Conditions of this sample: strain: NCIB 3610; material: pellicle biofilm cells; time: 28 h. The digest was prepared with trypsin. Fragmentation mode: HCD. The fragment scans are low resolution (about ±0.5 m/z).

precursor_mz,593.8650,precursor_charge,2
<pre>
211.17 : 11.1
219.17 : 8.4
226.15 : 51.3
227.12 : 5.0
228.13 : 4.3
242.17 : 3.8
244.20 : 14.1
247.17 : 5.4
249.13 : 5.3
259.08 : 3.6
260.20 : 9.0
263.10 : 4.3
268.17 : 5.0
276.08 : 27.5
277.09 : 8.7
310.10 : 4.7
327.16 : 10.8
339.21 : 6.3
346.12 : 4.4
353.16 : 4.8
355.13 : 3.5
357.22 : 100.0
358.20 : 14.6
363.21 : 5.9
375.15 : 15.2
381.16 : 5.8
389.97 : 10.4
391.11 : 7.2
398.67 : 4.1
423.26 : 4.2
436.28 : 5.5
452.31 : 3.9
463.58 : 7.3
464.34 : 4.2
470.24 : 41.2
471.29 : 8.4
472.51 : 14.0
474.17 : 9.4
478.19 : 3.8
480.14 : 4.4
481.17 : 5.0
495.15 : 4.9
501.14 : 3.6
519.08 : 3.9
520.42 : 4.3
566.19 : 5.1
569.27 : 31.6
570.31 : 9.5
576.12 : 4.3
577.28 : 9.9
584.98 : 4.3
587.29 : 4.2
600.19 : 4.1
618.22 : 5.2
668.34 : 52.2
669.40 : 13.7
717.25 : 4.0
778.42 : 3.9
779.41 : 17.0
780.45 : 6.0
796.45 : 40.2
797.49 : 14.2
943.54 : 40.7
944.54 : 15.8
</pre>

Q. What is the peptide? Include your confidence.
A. GSVFQVVLPLK
Probability: 0.99

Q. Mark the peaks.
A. 260.20 y2, 357.22 y3, 470.24 y4, 569.27 y5, 668.34 y6, 796.45 y7, 398.67 y7++, 943.54 y8, 472.51 y8++, 244.20 b3, 391.11 b4, 618.22 b6, 717.25 b7, 242.17 y2-H2O, 339.21 y3-H2O, 452.31 y4-H2O, 778.42 y7-H2O, 779.41 y7-NH3, 226.15 b3-H2O, 501.14 b5-H2O, 600.19 b6-H2O, 363.21 a4, 358.20 y3 isotope, 471.29 y4 isotope, 570.31 y5 isotope, 669.40 y6 isotope, 780.45 y7-NH3 isotope, 797.49 y7 isotope, 944.54 y8 isotope

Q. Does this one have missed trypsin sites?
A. Missed sites: 0.